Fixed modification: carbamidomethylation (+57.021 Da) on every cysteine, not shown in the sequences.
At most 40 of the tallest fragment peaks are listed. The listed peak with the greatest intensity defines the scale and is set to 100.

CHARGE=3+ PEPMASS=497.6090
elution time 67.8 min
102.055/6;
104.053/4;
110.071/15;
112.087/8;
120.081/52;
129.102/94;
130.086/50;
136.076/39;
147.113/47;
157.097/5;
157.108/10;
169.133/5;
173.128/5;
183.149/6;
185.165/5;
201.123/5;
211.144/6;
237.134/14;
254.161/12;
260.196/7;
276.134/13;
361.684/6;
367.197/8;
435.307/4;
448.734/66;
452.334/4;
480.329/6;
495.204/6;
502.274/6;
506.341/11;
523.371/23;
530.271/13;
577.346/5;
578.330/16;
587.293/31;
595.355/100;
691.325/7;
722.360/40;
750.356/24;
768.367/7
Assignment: RPLLDPRFEGYK, probable
Calculated mass: 1489.8041 Da
Share of listed intensity explained: 76%
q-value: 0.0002
Residues whose order the peaks leave open: R1-P2, P6-E9, G10-Y11
Fragment ions: 102.055 = imm. E, 112.087 = imm. R-NH3, 120.081 = imm. F, 129.102 = y1-H2O, 130.086 = y1-NH3, 136.076 = imm. Y, 147.113 = y1, 183.149 = internal PL-CO, 211.144 = internal PL, 237.134 = b2-NH3, 254.161 = b2, 367.197 = y3, 448.734 = y7^2, 452.334 = a4, 480.329 = b4, 530.271 = internal PRFE, 577.346 = b5-H2O, 578.330 = b5-NH3, 587.293 = internal PRFEG, 595.355 = b5, 750.356 = internal PRFEGY

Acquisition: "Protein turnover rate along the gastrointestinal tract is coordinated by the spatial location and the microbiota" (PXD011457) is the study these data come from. Sampled organism(s): Mus musculus. Sample details: fraction: SAX fraction pH 11. Peptides were generated by digestion with trypsin. Ions fragmented via HCD.